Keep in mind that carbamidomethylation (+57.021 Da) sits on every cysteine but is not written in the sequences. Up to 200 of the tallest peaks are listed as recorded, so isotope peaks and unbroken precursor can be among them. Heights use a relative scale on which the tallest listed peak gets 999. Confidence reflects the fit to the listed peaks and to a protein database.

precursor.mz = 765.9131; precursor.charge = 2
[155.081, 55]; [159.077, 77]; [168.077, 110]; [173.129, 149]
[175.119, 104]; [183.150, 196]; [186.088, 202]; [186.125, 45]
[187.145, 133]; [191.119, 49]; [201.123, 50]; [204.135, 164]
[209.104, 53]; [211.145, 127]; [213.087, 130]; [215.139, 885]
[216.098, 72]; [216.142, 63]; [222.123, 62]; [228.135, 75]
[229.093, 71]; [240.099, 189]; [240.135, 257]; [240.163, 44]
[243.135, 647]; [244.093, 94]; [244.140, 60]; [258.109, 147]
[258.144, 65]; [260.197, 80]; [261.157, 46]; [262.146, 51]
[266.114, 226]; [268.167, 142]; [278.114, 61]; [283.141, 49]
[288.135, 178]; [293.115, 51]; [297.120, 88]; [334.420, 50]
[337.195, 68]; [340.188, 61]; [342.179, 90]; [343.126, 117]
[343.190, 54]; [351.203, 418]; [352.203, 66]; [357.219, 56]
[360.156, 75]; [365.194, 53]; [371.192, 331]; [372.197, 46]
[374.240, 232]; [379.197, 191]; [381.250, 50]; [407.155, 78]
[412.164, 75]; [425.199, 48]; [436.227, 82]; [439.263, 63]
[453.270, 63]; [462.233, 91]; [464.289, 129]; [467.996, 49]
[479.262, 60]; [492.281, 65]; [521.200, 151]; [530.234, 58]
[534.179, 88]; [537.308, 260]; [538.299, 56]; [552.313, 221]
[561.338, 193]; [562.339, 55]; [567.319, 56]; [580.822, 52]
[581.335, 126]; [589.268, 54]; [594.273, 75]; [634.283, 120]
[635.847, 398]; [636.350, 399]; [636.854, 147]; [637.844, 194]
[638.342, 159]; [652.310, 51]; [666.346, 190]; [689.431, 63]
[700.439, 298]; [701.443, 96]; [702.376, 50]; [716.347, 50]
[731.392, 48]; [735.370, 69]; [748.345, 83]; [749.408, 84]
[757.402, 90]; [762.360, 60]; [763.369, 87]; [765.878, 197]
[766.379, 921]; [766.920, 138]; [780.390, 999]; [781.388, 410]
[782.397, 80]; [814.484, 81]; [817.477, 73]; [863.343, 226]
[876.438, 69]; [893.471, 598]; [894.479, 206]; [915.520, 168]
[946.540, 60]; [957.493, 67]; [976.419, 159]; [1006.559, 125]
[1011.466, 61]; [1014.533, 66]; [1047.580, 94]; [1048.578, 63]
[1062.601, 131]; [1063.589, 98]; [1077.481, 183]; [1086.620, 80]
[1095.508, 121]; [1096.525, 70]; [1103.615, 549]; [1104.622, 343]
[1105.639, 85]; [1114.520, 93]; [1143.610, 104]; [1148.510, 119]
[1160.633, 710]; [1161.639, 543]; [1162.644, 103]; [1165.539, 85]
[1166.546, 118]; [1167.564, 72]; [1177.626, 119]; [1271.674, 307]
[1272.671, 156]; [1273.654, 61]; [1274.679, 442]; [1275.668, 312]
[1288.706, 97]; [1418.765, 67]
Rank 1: IEQGPLINEYNIK
Estimated confidence: confident
PTMs: none
Elemental formula: C69H111N17O22
Calculated monoisotopic mass: 1529.8090 Da
Precursor error: +1.8 ppm
Share of listed intensity explained: 51%
Cleavages seen: 10 of 12
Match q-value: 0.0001
Measured neutral mass: 1529.812 Da
Peak annotations:
internal GP: 155.08
internal PL-CO: 183.15
internal QG: 186.09
internal PL: 211.15
a2+: 215.14
internal NE-CO: 216.10
a2+ M+1: 216.14
internal IN: 228.14
internal EQ-H2O: 240.10
b2+: 243.14
internal NE: 244.09
b2+ M+1: 244.14
internal EQ: 258.11
y2+: 260.20
internal GPL: 268.17
internal YN: 278.11
internal QGP: 283.14
internal EY: 293.12
y3-NH3+: 357.22
b3+: 371.19
b3+ M+1: 372.20
y3+: 374.24
internal GPLI: 381.25
internal NEY: 407.16
internal NEYN: 521.20
y4+: 537.31
y9++: 552.31
y10++: 580.82
y11-H2O++: 635.85
y11-H2O++ M+1: 636.35
y11-H2O++ M+2: 636.85
y5+: 666.35
parent-NH3++: 757.40
y6-NH3+: 763.37
y6+: 780.39
y6+ M+1: 781.39
y6+ M+2: 782.40
y7-NH3+: 876.44
y7+: 893.47
y7+ M+1: 894.48
y8+: 1006.56
y9+: 1103.62
y9+ M+1: 1104.62
y10-NH3+: 1143.61
y10+: 1160.63
y10+ M+1: 1161.64
y10+ M+2: 1162.64
y11-NH3+: 1271.67
y11-NH3+ M+1: 1272.67
y11+: 1288.71

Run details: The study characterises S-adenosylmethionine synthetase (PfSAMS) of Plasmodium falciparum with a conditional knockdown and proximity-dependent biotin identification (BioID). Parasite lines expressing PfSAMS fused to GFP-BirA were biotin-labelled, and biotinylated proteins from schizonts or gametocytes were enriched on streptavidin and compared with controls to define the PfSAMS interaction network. Conditions of this sample: organism: Plasmodium falciparum; strain: NF54; extract: streptavidin pull-down of biotinylated proteins; method: nanoLC-MS/MS Orbitrap Exploris 480 DDA positive mode. The digest was prepared with trypsin. These are HCD spectra.